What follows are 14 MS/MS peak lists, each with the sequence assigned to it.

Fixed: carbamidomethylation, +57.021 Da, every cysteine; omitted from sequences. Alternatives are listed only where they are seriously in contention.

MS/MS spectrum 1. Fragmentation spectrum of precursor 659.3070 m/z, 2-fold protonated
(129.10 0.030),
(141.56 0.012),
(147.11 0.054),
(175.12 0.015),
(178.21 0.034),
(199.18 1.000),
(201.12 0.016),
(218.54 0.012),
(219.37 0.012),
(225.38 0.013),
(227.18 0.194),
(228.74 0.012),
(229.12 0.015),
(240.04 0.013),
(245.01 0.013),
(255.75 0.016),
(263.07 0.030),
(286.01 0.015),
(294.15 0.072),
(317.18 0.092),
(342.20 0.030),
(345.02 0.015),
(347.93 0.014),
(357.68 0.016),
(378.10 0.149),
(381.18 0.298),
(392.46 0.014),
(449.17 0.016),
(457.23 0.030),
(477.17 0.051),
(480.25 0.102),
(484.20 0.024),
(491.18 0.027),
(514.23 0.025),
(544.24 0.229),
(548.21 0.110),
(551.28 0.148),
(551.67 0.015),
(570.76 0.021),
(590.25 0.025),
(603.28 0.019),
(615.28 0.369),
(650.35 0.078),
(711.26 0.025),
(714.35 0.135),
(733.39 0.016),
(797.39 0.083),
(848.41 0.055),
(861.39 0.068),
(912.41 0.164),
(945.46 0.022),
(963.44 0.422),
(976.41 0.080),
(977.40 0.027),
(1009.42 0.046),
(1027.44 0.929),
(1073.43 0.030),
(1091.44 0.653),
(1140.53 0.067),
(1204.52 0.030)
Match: LIDDM[Oxidation]VAYSM[Oxidation]K
Confidence in the match: very strong, 99%
Fragment ions: y1 147.11 | y2 294.15 | y3 381.18 | y4 544.24 | y5 615.28 | y6 714.35 | y6 2+ 357.68 | y7 861.39 | y8 976.41 | y9 1091.44 | y10 1204.52 | b2 227.18 | b3 342.20 | b4 457.23 | y1-H2O 129.10 | y3-CH4SO 317.18 | y4-CH4SO 480.25 | y5-CH4SO 551.28 | y6-CH4SO 650.35 | y7-CH4SO 797.39 | y8-CH4SO 912.41 | y9-CH4SO 1027.44 | y9-H2O 1073.43 | y10-CH4SO 1140.53 | a2 199.18 | internal ID-CO 201.12 | internal ID 229.12 | internal DM[Oxidation] 263.07 | internal DDM[Oxidation] 378.10 | internal DDM[Oxidation]V 477.17 | internal IDDM[Oxidation] 491.18

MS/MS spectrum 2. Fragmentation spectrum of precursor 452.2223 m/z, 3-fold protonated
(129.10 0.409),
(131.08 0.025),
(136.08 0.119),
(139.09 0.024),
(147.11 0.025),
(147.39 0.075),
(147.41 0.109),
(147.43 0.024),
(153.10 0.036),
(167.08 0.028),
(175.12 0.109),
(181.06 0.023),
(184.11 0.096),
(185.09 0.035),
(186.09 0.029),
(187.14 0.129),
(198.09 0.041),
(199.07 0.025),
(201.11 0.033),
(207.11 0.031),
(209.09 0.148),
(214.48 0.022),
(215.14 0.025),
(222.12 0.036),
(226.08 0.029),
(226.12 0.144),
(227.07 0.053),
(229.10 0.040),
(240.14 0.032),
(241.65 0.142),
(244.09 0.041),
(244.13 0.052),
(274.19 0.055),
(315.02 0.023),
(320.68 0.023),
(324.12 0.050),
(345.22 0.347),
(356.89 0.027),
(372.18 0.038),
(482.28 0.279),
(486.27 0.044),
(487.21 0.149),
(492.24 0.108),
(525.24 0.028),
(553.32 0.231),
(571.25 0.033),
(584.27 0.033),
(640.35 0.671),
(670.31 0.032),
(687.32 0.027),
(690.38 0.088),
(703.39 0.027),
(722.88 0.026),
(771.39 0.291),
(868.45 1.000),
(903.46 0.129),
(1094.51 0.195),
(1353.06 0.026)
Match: DKQDPMSAHGLR
Confidence in the match: very strong, 99%
Fragment ions: y1 175.12 | y3 345.22 | y4 482.28 | y4 2+ 241.65 | y5 553.32 | y6 640.35 | y6 2+ 320.68 | y7 771.39 | y8 868.45 | y9 2+ 492.24 | b2 244.13 | b3 372.18 | b4 487.21 | b5 584.27 | y10-NH3 1094.51 | b2-H2O 226.12 | internal PM-CO 201.11 | internal PM 229.10 | internal QD 244.09

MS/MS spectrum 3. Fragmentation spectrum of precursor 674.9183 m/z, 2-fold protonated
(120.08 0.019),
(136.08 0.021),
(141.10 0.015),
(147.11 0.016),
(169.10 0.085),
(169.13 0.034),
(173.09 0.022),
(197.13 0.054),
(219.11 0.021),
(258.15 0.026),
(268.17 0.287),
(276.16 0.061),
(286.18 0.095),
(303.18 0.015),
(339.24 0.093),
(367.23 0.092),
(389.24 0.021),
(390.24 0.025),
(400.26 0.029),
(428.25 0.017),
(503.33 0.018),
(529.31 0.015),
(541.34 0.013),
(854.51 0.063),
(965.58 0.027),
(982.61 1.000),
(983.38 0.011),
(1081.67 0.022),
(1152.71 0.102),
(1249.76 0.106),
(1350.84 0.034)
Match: VPAVPITRPLGTK
Confidence in the match: strong, 90%
Fragment ions: y1 147.11 | y9 982.61 | y10 1081.67 | y10 2+ 541.34 | y11 1152.71 | y12 1249.76 | b2 197.13 | b3 268.17 | b4 367.23 | y9-NH3 965.58 | a2 169.13 | a4 339.24 | internal PA-CO 141.10 | internal PA 169.10

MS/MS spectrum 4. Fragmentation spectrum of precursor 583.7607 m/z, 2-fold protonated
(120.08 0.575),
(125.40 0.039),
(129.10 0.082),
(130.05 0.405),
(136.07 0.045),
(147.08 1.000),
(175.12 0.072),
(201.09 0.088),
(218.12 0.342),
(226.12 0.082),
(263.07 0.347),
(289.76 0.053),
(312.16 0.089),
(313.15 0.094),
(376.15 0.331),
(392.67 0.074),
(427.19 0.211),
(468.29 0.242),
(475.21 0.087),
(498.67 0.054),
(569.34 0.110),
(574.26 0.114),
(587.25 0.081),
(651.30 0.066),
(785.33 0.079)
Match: M[Oxidation]DLPNTNFAQ
Confidence in the match: very strong, 99%
Fragment ions: y1 147.08 | y2 218.12 | b2 263.07 | b3 376.15 | b5 587.25 | y1-NH3 130.05 | y2-NH3 201.09 | b3-CH4SO 312.16 | internal PNTN 427.19 | internal PNTNF 574.26 | imm F 120.08

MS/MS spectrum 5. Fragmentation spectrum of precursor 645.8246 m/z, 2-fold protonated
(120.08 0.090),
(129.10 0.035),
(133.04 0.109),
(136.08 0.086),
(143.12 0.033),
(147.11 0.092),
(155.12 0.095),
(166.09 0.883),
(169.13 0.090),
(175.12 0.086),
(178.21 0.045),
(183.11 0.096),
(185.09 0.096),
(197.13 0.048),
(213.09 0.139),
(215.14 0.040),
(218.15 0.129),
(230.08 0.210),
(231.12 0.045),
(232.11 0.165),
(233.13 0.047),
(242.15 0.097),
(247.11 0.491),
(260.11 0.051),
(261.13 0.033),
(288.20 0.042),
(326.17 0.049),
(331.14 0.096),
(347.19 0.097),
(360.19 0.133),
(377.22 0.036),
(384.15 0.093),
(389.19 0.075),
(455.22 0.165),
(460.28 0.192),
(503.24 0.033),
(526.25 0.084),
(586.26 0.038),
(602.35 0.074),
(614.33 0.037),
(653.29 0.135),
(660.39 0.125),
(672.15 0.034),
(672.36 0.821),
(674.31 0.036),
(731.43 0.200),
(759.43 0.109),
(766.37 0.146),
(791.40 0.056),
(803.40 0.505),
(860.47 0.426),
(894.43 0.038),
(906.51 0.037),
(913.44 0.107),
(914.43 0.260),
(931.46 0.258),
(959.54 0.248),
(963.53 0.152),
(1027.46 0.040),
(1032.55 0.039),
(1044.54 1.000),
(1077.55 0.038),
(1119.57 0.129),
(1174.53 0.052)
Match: VM[Oxidation]LQMPDLEAK
Confidence in the match: very strong, 99%
Fragment ions: y1 147.11 | y2 218.15 | y3 347.19 | y4 460.28 | y6 672.36 | y7 803.40 | y8 931.46 | y9 1044.54 | b2 247.11 | b3 360.19 | y1-H2O 129.10 | y8-H2O 913.44 | y8-NH3 914.43 | b2-CH4SO 183.11 | internal PD-CO 185.09 | internal PD 213.09 | internal QM-CO 232.11 | internal M[Oxidation]L-CO 233.13 | internal LQ 242.15 | internal QM 260.11 | internal M[Oxidation]L 261.13 | internal PDL 326.17 | internal PDLE 455.22 | internal PDLEA 526.25

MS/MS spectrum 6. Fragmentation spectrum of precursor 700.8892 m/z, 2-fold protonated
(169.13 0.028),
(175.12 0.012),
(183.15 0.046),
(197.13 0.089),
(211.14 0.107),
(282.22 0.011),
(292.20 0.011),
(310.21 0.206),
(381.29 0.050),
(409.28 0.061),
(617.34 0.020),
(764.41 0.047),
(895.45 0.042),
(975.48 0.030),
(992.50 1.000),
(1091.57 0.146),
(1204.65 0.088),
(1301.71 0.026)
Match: VPIVPMFTQNVR
Confidence in the match: very strong, 99%
Fragment ions: y1 175.12 | y5 617.34 | y6 764.41 | y7 895.45 | y8 992.50 | y9 1091.57 | y10 1204.65 | y11 1301.71 | b2 197.13 | b3 310.21 | b4 409.28 | y8-NH3 975.48 | b3-H2O 292.20 | a2 169.13 | a3 282.22 | a4 381.29 | internal PI-CO 183.15 | internal PI 211.14

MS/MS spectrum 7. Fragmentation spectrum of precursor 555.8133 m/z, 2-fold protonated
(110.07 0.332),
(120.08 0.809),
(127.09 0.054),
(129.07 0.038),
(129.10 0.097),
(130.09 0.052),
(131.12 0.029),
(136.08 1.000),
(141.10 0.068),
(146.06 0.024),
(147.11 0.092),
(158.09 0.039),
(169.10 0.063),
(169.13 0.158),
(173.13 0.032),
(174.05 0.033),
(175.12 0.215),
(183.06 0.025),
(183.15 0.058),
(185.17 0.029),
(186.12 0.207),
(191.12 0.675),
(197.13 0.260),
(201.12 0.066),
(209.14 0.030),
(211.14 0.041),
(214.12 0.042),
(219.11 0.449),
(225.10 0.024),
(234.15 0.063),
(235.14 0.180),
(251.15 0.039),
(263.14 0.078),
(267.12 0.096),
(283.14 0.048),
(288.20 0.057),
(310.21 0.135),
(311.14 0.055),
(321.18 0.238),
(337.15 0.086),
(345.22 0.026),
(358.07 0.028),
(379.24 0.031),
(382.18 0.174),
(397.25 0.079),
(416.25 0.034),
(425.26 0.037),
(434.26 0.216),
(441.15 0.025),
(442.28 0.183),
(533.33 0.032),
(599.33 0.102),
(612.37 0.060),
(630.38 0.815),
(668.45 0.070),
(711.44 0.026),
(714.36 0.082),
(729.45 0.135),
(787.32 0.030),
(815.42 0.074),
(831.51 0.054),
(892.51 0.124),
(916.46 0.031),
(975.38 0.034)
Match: AFYVPVLSSK
Confidence in the match: very strong, 99%
Fragment ions: y1 147.11 | y2 234.15 | y3 321.18 | y4 434.26 | y5 533.33 | y6 630.38 | y7 729.45 | y8 892.51 | b2 219.11 | b3 382.18 | y1-H2O 129.10 | y1-NH3 130.09 | y4-H2O 416.25 | y6-H2O 612.37 | y7-H2O 711.44 | a2 191.12 | internal VP-CO 169.13 | internal LS-CO 173.13 | internal VP 197.13 | internal LS 201.12 | internal YV-CO 235.14 | internal YV 263.14 | internal FY-CO 283.14 | internal PVL 310.21 | internal FY 311.14 | internal PVLS 397.25 | imm F 120.08 | imm Y 136.08

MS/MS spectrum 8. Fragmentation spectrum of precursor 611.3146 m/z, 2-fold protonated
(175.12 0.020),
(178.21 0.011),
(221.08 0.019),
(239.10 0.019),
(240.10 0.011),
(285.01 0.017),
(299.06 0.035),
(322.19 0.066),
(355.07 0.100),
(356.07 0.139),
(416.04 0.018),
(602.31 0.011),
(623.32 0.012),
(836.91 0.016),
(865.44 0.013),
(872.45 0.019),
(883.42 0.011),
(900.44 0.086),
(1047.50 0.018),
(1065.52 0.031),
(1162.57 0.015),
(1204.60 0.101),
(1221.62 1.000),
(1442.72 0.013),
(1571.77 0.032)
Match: RAELEATEFR
Confidence in the match: strong, 90%
Fragment ions: y1 175.12 | y2 322.19 | y5 623.32 | y7 865.44 | y9 1065.52 | b8 900.44 | b9 1047.50 | b8-NH3 883.42 | a8 872.45 | precursor-H2O 2+ 602.31 | precursor 1221.62

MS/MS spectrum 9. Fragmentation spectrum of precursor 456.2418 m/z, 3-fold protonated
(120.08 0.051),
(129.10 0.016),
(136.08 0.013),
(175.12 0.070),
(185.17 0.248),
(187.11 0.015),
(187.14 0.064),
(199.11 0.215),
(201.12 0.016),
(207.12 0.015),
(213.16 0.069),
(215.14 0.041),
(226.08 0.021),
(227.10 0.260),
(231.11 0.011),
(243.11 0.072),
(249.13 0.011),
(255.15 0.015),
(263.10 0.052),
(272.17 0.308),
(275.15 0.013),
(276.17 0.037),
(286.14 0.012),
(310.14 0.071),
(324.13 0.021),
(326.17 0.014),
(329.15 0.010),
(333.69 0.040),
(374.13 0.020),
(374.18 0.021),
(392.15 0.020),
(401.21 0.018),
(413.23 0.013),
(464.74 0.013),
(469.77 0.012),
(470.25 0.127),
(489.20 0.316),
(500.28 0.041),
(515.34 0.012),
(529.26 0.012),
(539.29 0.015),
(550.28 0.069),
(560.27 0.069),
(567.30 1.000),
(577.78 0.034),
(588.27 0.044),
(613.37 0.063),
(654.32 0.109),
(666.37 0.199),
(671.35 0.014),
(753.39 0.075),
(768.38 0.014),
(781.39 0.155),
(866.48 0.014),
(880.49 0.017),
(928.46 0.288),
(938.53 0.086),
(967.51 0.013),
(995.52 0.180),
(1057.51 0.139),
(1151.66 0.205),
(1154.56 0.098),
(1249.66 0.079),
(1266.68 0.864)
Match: VLPEFDVPGHTR
Confidence in the match: very strong, 99%
Fragment ions: y1 175.12 | y2 276.17 | y3 413.23 | y3 2+ 207.12 | y4 470.25 | y5 567.30 | y6 666.37 | y6 2+ 333.69 | y7 781.39 | y8 928.46 | y8 2+ 464.74 | y9 1057.51 | y10 1154.56 | y10 2+ 577.78 | b2 213.16 | y5-NH3 550.28 | y5-H2O 2+ 275.15 | a2 185.17 | internal PE-CO 199.11 | internal PE 227.10 | internal FD 263.10 | internal EFD 392.15 | internal PEFD 489.20 | internal PEFDV 588.27 | imm F 120.08

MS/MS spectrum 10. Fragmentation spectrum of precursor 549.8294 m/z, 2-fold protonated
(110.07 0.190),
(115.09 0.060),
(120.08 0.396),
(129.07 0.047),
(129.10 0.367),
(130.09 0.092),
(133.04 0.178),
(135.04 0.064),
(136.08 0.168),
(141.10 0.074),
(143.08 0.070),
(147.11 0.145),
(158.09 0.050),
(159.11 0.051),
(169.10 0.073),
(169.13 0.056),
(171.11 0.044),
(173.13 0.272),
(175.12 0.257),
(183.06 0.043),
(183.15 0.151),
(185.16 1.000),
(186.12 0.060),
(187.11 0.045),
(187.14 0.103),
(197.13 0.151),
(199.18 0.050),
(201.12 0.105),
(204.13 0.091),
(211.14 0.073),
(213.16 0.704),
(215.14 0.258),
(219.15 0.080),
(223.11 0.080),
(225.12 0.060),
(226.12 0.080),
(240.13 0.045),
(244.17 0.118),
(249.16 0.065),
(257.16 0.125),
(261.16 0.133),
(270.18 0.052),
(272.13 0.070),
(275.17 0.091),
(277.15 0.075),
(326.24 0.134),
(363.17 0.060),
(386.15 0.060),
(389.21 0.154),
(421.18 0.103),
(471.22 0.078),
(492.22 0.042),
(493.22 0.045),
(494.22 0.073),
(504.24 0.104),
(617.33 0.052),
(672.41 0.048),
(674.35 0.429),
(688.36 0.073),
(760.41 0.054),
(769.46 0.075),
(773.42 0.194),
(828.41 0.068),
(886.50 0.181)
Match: LVLVGLDNAGK
Confidence in the match: very strong, 99%
Fragment ions: y1 147.11 | y2 204.13 | y3 275.17 | y4 389.21 | y5 504.24 | y6 617.33 | y7 674.35 | y8 773.42 | y9 886.50 | b2 213.16 | b3 326.24 | y1-H2O 129.10 | y1-NH3 130.09 | y2-H2O 186.12 | y2-NH3 187.11 | y3-H2O 257.16 | a2 185.16 | internal LVG 270.18

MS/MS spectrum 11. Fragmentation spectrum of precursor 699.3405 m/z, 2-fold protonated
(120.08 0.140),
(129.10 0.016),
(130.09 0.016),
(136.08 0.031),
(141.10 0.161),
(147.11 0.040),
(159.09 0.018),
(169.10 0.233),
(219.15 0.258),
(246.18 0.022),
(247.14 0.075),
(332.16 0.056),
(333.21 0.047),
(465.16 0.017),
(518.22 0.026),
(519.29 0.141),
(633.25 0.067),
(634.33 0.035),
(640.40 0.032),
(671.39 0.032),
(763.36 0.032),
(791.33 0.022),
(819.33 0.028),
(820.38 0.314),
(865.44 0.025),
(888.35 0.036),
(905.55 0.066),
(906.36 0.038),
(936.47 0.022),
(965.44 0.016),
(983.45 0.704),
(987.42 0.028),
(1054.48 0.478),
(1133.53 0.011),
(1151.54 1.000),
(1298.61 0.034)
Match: VFPAYGEDWSVK
Confidence in the match: very strong, 99%
Fragment ions: y1 147.11 | y2 246.18 | y3 333.21 | y4 519.29 | y6 763.36 | y7 820.38 | y8 983.45 | y9 1054.48 | y10 1151.54 | y11 1298.61 | b2 247.14 | y1-H2O 129.10 | y1-NH3 130.09 | y8-H2O 965.44 | y10-H2O 1133.53 | a2 219.15 | internal PA-CO 141.10 | internal PA 169.10 | internal PAY 332.16 | internal YGED 465.16 | internal PAYGE 518.22 | internal PAYGED 633.25 | imm F 120.08 | imm Y 136.08 | imm W 159.09

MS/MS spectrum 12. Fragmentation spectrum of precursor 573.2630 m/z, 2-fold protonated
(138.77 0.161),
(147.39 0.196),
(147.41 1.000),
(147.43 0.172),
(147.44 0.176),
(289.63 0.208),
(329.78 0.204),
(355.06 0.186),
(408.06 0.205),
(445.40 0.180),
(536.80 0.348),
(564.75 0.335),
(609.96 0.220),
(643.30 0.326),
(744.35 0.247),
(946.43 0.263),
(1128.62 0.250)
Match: QAMATHMAER
Confidence in the match: strong, 90%
Fragment ions: y5 643.30 | y6 744.35 | y8 946.43 | precursor-NH3 2+ 564.75

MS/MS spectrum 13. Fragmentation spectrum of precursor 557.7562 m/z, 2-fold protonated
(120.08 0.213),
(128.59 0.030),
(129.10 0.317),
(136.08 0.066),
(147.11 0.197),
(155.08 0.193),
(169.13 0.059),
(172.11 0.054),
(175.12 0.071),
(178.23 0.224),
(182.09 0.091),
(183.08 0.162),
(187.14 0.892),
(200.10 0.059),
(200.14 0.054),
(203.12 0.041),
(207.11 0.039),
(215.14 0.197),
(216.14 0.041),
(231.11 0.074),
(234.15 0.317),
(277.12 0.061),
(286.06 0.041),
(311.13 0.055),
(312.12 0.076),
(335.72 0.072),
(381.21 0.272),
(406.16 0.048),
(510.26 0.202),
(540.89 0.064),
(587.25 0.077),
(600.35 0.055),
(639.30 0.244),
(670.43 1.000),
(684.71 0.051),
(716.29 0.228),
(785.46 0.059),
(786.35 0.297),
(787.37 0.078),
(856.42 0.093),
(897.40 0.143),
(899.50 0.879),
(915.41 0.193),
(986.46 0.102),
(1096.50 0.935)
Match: QAEFEEFSK
Confidence in the match: very strong, 99%
Fragment ions: y1 147.11 | y2 234.15 | y3 381.21 | y4 510.26 | y5 639.30 | y7 915.41 | b2 200.10 | y1-H2O 129.10 | y2-H2O 216.14 | y7-H2O 897.40 | b2-H2O 182.09 | b2-NH3 183.08 | b3-H2O 311.13 | b3-NH3 312.12 | b5-H2O 587.25 | b6-H2O 716.29 | a2 172.11 | internal EFE 406.16 | imm F 120.08

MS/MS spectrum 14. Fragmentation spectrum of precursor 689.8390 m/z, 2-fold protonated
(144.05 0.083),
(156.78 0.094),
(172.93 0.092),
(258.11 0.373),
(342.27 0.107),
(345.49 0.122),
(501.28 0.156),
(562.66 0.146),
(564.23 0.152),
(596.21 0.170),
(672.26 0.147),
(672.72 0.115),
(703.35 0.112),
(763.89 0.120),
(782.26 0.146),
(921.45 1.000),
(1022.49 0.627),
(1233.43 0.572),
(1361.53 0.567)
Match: GAEVTPDAHPATGR
Confidence in the match: strong, 90%
Fragment ions: y5 501.28 | y9 921.45 | y10 1022.49 | b3 258.11

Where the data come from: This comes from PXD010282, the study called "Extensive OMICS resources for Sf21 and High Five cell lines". The study covers Spodoptera frugiperda and Trichoplusia ni. The enzyme used for digestion was trypsin. These are deconvoluted peaks, so an ion of higher charge, the precursor included, can appear at its 1+ m/z.